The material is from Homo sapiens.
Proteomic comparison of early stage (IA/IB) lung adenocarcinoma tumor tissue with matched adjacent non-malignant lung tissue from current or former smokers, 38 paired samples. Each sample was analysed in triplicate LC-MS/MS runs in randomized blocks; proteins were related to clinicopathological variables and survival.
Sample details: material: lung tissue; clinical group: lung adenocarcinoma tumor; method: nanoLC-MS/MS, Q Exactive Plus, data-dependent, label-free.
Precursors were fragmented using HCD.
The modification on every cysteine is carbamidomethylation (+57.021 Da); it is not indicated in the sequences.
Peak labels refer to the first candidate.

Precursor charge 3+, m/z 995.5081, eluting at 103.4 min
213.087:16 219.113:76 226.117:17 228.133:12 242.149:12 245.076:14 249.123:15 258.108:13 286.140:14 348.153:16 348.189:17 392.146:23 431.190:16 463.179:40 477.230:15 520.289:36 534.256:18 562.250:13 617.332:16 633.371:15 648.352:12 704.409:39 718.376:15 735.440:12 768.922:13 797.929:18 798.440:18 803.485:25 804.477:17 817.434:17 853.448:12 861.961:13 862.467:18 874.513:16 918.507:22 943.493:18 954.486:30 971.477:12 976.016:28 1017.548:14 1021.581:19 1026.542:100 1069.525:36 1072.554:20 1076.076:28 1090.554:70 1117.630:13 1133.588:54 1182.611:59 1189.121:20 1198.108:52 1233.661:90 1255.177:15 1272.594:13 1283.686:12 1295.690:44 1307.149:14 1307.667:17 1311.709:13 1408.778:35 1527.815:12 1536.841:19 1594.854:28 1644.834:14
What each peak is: y3 348.189, y4 477.230, y7 817.434, y9 1069.525, y10 1182.611, y11 1295.690, y11(2+) 648.352, y12 1408.778, y13 1594.854, y13(2+) 797.929, y14(2+) 861.961, y15(2+) 918.507, y16(2+) 976.016, y17(2+) 1026.542, y18(2+) 1076.076, b2 245.076, b20(2+) 1198.108, y14-17(2+) 853.448, internal AFE 348.153, y14(2+) isotope 862.467
First choice: DEKAFENVTDLQWLILDHNLLENSK
Confidence in the match: very high, 99%
Chemical formula: C133H206N34O44
Intensity explained: 37%
Organism: Homo sapiens
Observed mass: 2983.502 Da
Residues whose order the peaks leave open: D1-E2, K3-N7, D17-H18, N19-L20, N23-K25